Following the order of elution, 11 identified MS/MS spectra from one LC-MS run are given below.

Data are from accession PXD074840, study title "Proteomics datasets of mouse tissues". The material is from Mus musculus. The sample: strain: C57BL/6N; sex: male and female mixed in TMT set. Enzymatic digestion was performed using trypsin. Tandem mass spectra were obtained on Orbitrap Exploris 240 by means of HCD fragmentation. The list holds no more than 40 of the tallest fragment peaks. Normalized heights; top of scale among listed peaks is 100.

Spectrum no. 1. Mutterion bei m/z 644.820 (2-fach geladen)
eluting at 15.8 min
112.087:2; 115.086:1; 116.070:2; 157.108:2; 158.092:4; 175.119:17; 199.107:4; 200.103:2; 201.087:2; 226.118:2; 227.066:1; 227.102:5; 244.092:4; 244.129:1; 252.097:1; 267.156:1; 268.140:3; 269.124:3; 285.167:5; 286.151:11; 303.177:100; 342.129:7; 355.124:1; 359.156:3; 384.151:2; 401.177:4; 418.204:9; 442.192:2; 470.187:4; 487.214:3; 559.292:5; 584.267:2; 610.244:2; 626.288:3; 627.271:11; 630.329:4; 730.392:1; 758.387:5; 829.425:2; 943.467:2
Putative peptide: [TMT6plex]-EAEAQANQQA
Est. probability: 0.90
Close rivals: none
Molecular formula: C49[13C]4H86N15[15N]O21
Residues the ladder does not order: E1-E3, Q8-A10
Ions assigned:
mz,ion
200.103,y2-H2O
201.087,y2-NH3
559.292,b3
630.329,b4
730.392,a5
758.387,b5
829.425,b6
943.467,b7

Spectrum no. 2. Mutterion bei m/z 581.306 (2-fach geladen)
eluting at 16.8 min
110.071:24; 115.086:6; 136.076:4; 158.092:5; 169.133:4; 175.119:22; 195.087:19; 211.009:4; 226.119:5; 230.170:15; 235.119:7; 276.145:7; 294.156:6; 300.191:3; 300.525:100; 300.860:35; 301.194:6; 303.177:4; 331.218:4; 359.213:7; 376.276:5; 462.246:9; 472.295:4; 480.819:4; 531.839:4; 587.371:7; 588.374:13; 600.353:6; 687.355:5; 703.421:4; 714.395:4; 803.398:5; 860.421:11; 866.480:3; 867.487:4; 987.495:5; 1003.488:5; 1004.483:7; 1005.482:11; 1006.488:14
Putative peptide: [TMT6plex]-EIQNTGDR
Est. probability: 0.90
Close rivals: none
Molecular formula: C44[13C]4H81N14[15N]O18
Residues the ladder does not order: T5-D7
Ions assigned:
mz,ion
158.092,y1-NH3
175.119,y1
230.170,tag ion
331.218,a1
359.213,b1
472.295,b2
600.353,b3
714.395,b4
803.398,y7
987.495,b7

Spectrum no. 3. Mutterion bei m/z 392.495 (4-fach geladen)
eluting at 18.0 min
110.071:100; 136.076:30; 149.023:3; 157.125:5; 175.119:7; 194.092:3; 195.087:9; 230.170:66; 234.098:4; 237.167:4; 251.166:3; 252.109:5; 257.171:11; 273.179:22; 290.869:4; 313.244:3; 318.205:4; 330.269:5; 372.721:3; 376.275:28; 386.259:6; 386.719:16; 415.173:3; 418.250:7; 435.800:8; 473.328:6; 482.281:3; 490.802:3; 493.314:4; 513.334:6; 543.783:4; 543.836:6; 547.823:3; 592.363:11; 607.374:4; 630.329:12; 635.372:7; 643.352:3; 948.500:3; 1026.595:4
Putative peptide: [TMT6plex]-RRPNVQNPK[TMT6plex]
Est. probability: 0.90
Close rivals: none
Molecular formula: C62[13C]8H121N21[15N]2O17
Residues the ladder does not order: R1-Q6
Ions assigned:
mz,ion
230.170,tag ion
237.167,y2^2+
376.275,y1
473.328,y2
490.802,b6^2+
547.823,b7^2+

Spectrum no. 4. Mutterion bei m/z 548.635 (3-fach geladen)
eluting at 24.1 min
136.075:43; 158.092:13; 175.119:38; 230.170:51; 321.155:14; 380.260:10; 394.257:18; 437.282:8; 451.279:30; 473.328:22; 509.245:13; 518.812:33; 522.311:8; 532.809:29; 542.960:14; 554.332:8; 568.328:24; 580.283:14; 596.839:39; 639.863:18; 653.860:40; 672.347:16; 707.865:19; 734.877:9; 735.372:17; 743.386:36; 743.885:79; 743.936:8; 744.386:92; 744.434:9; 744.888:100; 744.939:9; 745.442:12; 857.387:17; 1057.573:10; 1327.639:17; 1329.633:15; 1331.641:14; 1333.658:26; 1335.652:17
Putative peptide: [TMT6plex]-AK[TMT6plex]ENYAGNYR
Est. probability: 0.99
Close rivals: none
Molecular formula: C67[13C]8H116N18[15N]2O21
Residues the ladder does not order: K2-E3
Ions assigned:
mz,ion
136.075,imm(Y)
158.092,y1-NH3
175.119,y1
230.170,tag ion
321.155,y2-NH3
394.257,b3^2+
451.279,b4^2+
509.245,y4
532.809,b5^2+
542.960,parent-NH3^3+
568.328,b6^2+
580.283,y5
596.839,b7^2+
653.860,b8^2+
672.347,y9^2+
857.387,y7

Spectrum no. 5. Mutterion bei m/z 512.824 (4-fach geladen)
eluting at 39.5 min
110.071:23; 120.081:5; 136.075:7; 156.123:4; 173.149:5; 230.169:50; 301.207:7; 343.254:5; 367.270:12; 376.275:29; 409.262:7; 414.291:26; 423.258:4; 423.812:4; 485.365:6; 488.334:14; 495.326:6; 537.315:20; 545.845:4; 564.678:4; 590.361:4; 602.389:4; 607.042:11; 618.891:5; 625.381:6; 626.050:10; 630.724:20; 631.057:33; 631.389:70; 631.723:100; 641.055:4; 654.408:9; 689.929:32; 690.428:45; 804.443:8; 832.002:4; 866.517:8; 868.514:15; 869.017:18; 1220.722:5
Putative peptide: [TMT6plex]-EK[TMT6plex]ELDELK[TMT6plex]K[TMT6plex]
Est. probability: 0.90
Close rivals: none
Molecular formula: C81[13C]16H166N16[15N]4O26
Residues the ladder does not order: E1-E3
Ions assigned:
mz,ion
230.169,tag ion
367.270,y2^2+
376.275,y1
423.258,b3^2+
423.812,y3^2+
488.334,y4^2+
537.315,b5^2+
545.845,y5^2+
602.389,y6^2+

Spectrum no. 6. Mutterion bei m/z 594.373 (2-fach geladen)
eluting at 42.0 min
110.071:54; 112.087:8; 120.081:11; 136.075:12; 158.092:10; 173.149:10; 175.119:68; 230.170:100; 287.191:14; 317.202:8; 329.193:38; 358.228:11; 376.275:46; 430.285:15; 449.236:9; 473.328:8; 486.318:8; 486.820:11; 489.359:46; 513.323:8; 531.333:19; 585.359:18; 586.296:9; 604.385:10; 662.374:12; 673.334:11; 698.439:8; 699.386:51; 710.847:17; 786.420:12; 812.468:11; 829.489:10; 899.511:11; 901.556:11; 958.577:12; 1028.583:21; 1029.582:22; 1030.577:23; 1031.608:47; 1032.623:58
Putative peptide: [TMT6plex]-GPSLDIK[TMT6plex]
Est. probability: 0.95
Close rivals: none
Molecular formula: C48[13C]8H96N10[15N]2O15
Residues the ladder does not order: P2-L4
Ions assigned:
mz,ion
230.170,tag ion
287.191,b1
376.275,y1
489.359,y2
604.385,y3
699.386,b5
812.468,b6
901.556,y6

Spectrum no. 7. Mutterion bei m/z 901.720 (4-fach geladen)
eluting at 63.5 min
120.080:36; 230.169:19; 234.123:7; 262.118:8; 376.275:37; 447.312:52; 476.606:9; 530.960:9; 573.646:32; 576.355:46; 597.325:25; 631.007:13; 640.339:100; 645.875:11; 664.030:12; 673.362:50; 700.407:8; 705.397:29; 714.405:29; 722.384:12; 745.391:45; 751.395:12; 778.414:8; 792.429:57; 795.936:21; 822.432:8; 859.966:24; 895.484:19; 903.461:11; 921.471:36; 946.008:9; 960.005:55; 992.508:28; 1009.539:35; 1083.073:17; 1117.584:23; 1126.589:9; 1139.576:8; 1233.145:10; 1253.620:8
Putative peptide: [TMT6plex]-FLEEAK[TMT6plex]NHYQAEVFSVNFAESEEAK[TMT6plex]
Est. probability: 0.99
Close rivals: none
Molecular formula: C155[13C]12H250N35[15N]3O50
Residues the ladder does not order: F1-N7
Ions assigned:
mz,ion
120.080,imm(F)
230.169,tag ion
234.123,int NF-CO
262.118,int NF
376.275,y1
447.312,y2
476.606,b8^3+
530.960,b9^3+
573.646,b10^3+
576.355,y3
597.325,b11^3+
640.339,b12^3+
645.875,b7^2+
673.362,b13^3+
705.397,y4
714.405,b8^2+
722.384,b14^3+
751.395,b15^3+
792.429,y5
795.936,b9^2+
822.432,b17^3+
859.966,b10^2+
895.484,b11^2+
903.461,y6-H2O
921.471,y6
960.005,b12^2+
992.508,y7
1009.539,b13^2+
1083.073,b14^2+
1117.584,b15-H2O^2+
1126.589,b15^2+
1139.576,y8
1233.145,b17^2+
1253.620,y9

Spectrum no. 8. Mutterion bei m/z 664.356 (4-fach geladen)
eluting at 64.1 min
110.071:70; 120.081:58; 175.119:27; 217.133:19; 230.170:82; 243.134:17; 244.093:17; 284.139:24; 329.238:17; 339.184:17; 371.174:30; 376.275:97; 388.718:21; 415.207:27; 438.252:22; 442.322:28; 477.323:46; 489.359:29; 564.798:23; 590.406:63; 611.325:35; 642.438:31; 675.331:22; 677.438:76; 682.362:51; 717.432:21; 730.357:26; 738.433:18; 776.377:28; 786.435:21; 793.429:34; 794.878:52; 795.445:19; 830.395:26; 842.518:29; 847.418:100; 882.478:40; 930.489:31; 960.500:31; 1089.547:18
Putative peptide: [TMT6plex]-YFHVVIAGPQDSPFEGGTFK[TMT6plex]
Est. probability: 0.90
Close rivals: none
Molecular formula: C120[13C]8H186N26[15N]2O33
Residues the ladder does not order: Y1-H3, I6-E15, G16-F19
Ions assigned:
mz,ion
110.071,imm(H)
120.081,imm(F)
230.170,tag ion
244.093,int EGG
339.184,b3^2+
376.275,y1
388.718,b4^2+
438.252,b5^2+
738.433,y5
Probably mixed in: [TMT6plex]-AC[Carbamidomethyl]VDTALENLSTLK[TMT6plex], charge 3, m/z 665.04; its peaks: y2 489.359, y3 590.406, b4 675.331, y4 677.438, b5 776.377, b6 847.418, b7 960.500, b8 1089.547

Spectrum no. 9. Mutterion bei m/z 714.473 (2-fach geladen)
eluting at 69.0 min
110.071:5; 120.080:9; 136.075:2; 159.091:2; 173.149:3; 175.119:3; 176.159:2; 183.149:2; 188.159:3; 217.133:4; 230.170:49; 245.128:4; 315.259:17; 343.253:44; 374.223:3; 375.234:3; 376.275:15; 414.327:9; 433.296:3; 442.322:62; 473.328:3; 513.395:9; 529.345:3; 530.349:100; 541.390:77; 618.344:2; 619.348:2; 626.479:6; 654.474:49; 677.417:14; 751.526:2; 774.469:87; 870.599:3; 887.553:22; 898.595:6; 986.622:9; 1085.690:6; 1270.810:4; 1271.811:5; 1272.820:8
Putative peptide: [TMT6plex]-LVVLPFPGK[TMT6plex]
Est. probability: 0.99
Close rivals: none
Molecular formula: C65[13C]8H120N12[15N]2O14
Residues the ladder does not order: none
Ions assigned:
mz,ion
120.080,imm(F)
217.133,int PF-CO
230.170,tag ion
245.128,int PF
315.259,a1
343.253,b1
376.275,y1
414.327,a2
433.296,y2
442.322,b2
513.395,a3
530.349,y3
541.390,b3
626.479,a4
654.474,b4
677.417,y4
751.526,b5
774.469,y5
870.599,a6
887.553,y6
898.595,b6
986.622,y7
1085.690,y8

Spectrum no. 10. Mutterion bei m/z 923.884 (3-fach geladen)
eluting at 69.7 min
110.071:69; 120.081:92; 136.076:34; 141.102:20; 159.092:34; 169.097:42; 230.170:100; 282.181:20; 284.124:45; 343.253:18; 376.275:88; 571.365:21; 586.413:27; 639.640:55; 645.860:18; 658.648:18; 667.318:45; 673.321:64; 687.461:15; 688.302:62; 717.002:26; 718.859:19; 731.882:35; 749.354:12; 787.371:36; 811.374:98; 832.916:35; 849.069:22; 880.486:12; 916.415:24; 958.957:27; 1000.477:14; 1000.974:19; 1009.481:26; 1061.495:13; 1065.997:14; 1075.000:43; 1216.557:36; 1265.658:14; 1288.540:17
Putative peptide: [TMT6plex]-DFTK[TMT6plex]PQDGDIIAPLITPLK[TMT6plex]
Est. probability: 0.90
Close rivals: none
Molecular formula: C120[13C]12H216N25[15N]3O35
Residues the ladder does not order: D1-D7, G8-D9, I10-A12, P13-I15, P17-L18
Ions assigned:
mz,ion
120.081,imm(F)
230.170,tag ion
282.181,int IAP
376.275,y1
586.413,y3
645.860,b7^2+
687.461,y4
731.882,b9^2+
880.486,b12^2+

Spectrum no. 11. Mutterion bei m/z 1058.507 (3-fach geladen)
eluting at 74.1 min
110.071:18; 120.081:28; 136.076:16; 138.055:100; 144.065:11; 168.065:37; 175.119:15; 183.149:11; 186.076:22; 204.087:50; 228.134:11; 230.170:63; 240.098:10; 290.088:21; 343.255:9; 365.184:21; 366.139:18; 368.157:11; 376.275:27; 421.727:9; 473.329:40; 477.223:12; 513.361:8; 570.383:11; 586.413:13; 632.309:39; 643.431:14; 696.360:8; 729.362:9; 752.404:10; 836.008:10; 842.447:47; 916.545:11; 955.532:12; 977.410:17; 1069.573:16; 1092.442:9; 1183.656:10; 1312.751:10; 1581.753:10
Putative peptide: [TMT6plex]-ASEDPLLNLVSPLDC[Carbamidomethyl]EVDAQEGDNMGR
Est. probability: 0.90
Close rivals: none
Molecular formula: C128[13C]4H214N35[15N]O50S2
Residues the ladder does not order: A1-D4, L9-V17, A19-D23, N24-G26
Ions assigned:
mz,ion
175.119,y1
230.170,tag ion
477.223,y4
632.309,b4
729.362,b5
842.447,b6
955.532,b7
977.410,y9
1069.573,b8
1092.442,y10